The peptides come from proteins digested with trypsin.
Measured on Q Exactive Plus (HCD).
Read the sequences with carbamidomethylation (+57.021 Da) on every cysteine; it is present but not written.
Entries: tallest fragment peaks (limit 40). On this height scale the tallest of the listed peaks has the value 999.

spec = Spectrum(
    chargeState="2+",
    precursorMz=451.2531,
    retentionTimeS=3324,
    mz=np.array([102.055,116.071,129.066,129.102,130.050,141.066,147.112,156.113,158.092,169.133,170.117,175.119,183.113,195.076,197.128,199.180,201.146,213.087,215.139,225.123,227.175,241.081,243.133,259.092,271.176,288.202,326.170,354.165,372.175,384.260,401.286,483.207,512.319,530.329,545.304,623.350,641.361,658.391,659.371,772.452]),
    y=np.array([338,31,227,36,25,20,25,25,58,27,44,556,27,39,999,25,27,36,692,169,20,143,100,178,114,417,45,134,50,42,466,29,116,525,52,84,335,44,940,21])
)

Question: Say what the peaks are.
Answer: 175.119 y1 +R | 288.202 y2 +L | 401.286 y3 +L | 530.329 y4 +E | 659.371 y5 +E | 772.452 y6 +I | 243.133 b2 +EI | 372.175 b3 +E | 158.092 y1-NH3 | 271.176 y2-NH3 | 384.260 y3-NH3 | 512.319 y4-H2O | 641.361 y5-H2O | 225.123 b2-H2O | 354.165 b3-H2O | 483.207 b4-H2O | 102.055 a1 | 215.139 a2 | 199.180 internal-LL-CO | 227.175 internal-LL | 241.081 internal-EE-H2O | 259.092 internal-EE

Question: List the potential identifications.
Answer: EIEELLR
Estimated confidence: fairly confident, 90%
Could also be: ELEELLR - doubtful, 5%
The sequence fits with Ile and with Leu.

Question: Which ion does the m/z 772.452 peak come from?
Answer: m/z 772.452 is due to y6, that is, the last 6 residues (IEELLR), charge 1+.